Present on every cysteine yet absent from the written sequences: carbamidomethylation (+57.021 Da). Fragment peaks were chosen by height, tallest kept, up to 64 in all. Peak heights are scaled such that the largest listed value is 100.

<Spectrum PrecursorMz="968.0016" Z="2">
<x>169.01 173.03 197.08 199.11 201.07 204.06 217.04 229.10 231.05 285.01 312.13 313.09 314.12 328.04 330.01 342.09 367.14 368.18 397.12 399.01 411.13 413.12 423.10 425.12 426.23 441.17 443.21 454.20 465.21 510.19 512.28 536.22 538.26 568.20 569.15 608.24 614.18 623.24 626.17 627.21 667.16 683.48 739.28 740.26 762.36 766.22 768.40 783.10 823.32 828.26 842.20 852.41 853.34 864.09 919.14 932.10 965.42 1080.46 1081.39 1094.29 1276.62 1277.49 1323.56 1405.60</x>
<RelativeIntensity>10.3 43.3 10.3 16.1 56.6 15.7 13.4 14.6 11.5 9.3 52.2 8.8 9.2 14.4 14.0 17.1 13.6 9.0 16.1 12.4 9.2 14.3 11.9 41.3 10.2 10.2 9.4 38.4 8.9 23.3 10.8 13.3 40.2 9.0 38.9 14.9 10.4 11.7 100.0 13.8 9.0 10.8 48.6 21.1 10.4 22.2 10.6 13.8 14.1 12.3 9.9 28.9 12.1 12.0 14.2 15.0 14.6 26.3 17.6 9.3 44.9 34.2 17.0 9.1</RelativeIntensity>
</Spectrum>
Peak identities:
204.06 → y2
367.14 → y3
454.20 → y4
569.15 → y5
626.17 → y6
739.28 → y7
852.41 → y8
965.42 → y9
1080.46 → y10
1276.62 → y12
1405.60 → y13
201.07 → b2
314.12 → b3
608.24 → y6-H2O
411.13 → b4-H2O
512.28 → b5-H2O
173.03 → a2
627.21 → y6 isotope
740.26 → y7 isotope
853.34 → y8 isotope
1081.39 → y10 isotope
1277.49 → y12 isotope
Leading candidate: SLLDTEPVDLLIGN(+0.98)SYGK
Chance of being right: 98%
Precursor error: +0.1 ppm | Intensity explained: 50% | Bonds covered: 13 of 17 | Taxon: Trichodesmium erythraeum | Precursor neutral mass: 1933.989 Da | Order not shown by the fragments: S1-L2, D4-T5, P7-V8, G17-K18

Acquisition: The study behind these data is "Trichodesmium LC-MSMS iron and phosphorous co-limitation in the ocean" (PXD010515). This sample is of Trichodesmium erythraeum IMS101 origin. Sample conditions: strain: IMS101. The proteins had been digested by trypsin. The experiment used Orbitrap Fusion as its mass spectrometer. MS2 resolution: low (0.5 m/z tolerance).